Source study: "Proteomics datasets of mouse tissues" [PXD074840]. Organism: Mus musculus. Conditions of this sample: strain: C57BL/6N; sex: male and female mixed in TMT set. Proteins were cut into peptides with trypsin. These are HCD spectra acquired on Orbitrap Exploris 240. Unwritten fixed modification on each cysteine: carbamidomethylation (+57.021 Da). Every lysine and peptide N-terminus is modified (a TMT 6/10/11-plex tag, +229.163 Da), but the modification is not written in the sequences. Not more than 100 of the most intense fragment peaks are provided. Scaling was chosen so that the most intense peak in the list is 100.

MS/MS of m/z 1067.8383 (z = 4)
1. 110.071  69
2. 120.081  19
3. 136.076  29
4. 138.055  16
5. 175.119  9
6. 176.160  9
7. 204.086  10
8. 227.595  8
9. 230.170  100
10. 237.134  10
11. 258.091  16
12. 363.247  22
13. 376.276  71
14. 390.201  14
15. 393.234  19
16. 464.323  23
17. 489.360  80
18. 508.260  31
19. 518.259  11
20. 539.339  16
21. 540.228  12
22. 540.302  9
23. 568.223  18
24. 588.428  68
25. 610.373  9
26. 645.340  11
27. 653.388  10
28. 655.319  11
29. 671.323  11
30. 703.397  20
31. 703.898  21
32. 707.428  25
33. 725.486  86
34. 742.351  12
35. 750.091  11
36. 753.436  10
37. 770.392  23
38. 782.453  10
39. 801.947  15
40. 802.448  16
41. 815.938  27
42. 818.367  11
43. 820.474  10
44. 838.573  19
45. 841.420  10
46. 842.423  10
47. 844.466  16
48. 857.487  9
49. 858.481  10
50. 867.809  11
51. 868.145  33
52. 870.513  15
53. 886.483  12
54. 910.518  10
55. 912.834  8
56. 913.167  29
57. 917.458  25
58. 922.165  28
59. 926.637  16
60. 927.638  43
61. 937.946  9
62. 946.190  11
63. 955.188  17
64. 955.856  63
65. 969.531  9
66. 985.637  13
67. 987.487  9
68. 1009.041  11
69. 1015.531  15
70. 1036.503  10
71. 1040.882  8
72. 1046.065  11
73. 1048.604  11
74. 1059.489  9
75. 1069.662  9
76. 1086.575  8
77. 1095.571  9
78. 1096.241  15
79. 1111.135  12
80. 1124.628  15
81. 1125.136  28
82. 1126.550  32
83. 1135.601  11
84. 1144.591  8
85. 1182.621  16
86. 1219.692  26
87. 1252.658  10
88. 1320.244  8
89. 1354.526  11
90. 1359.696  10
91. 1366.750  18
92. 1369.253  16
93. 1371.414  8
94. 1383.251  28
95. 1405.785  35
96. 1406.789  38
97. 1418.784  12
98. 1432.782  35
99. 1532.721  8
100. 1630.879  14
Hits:
1. CQHSVLGDFKPYKPGQAYVPCYFIHVLK (99%)
Mods: only the fixed ones; Chemical formula: C189[13C]16H311N43[15N]4O47S2; Calculated monoisotopic mass: 4267.3250 Da; Error: -0.2 ppm; Explained intensity: 51%; Cleavages seen: 18 of 27; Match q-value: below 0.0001; Protein match: Glycine N-methyltransferase (Gnmt, Q9QXF8); Residues: 263-290; Species: Mus musculus
Peak labels: 110.071 imm H; 120.081 imm F; 136.076 imm Y; 230.170 cleaved tag; 363.247 y4++; 376.276 y1+; 390.201 b1+; 489.360 y2+; 518.259 b2+; 568.223 internal-PCYF; 588.428 y3+; 655.319 b3+; 703.397 y9++; 703.898 y9++ isotope; 725.486 y4+; 742.351 b4+; 750.091 b13+++; 815.938 b10++; 818.367 internal-PCYFIH; 838.573 y5+; 841.420 b5+; 842.423 b5+ isotope; 867.809 b17+++; 868.145 b17+++ isotope; 922.165 b18+++; 955.188 b19+++; 985.637 y6+; 1040.882 b21+++; 1124.628 b13++; 1125.136 b13++ isotope; 1126.550 b8+; 1405.785 y9+; 1406.789 y9+ isotope; 1630.879 b10+